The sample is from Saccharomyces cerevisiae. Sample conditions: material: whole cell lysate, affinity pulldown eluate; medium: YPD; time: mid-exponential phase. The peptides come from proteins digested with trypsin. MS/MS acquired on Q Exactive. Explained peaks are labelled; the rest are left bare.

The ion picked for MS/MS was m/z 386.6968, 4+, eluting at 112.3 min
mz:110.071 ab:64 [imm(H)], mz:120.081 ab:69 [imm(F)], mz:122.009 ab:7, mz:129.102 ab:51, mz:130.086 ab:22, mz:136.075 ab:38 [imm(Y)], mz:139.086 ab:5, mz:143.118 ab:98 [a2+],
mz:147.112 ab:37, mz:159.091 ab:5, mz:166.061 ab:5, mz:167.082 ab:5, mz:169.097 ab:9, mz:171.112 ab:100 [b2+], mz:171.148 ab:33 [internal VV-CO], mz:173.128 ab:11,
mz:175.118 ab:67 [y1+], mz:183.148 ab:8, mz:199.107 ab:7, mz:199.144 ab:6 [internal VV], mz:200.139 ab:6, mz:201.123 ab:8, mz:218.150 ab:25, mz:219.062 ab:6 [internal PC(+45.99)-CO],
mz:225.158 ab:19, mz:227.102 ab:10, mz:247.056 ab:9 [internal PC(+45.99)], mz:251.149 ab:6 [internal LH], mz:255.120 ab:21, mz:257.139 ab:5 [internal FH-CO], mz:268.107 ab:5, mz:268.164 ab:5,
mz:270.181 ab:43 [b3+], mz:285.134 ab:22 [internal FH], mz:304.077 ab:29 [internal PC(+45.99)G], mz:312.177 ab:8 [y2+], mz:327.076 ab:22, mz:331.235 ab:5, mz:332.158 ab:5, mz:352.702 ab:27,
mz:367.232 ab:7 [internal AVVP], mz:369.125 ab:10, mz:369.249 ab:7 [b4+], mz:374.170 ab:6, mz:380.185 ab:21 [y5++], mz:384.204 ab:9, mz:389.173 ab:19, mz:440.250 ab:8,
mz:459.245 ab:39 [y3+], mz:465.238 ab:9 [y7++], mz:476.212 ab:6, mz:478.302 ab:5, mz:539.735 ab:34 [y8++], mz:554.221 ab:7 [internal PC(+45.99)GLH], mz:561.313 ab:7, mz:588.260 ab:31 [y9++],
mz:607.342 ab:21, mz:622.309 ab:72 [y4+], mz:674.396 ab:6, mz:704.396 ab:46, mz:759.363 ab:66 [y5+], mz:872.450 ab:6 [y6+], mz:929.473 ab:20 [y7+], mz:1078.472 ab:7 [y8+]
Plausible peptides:
#1 VAVVPC(+45.99)GLHYFHR - confident
Mods: methylthio (MMTS) blocking on C6 | Molecular formula: C71H106N20O15S2 | Share of listed intensity explained: 66% | Bond coverage: 11 of 12 | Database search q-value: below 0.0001 | Precursor neutral mass: 1542.758 Da | Order taken from the database: V1-A2